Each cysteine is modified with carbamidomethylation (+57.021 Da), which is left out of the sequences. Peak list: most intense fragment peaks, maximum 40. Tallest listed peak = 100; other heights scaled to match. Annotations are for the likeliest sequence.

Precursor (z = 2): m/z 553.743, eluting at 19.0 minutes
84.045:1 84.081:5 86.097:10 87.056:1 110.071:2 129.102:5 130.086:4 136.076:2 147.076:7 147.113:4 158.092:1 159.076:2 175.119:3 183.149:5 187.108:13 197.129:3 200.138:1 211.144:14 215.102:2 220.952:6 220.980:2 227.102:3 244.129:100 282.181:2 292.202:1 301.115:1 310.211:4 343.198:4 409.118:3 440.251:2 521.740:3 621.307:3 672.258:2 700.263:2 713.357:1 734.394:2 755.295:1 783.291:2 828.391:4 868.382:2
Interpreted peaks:
  147.113 y1+ +K
  215.102 b2+ +DV
  700.263 b6+
  129.102 y1-H2O+
  130.086 y1-NH3+
  828.391 y7-CH4SO+
  783.291 b7-CH4SO+
  187.108 a2+
  672.258 a6+
  84.081 immonium K-NH3
  86.097 immonium L/I
  87.056 immonium N
  136.076 immonium Y
ID: DVDNAYM(ox)IK with a sodium ion in place of a proton (+21.982 Da); the site is not settled
Est. probability: 35%
Alternatives: anything else (prob. 65%)

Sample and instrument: This sample is of Plasmodium falciparum 3D7 origin. Sample details: material: parasite lysate (asexual erythrocytic stages); genotype: PfCullin-1 GFP knock-in; treatment: GFP-Trap immunoprecipitation; time: asynchronous culture; medium: RPMI 1640-albumax with human erythrocytes; extract: GFP-Trap eluate, in-gel tryptic digest. The protease here was trypsin. Mass spectrometer: Q Exactive HF. Fragmentation method: HCD.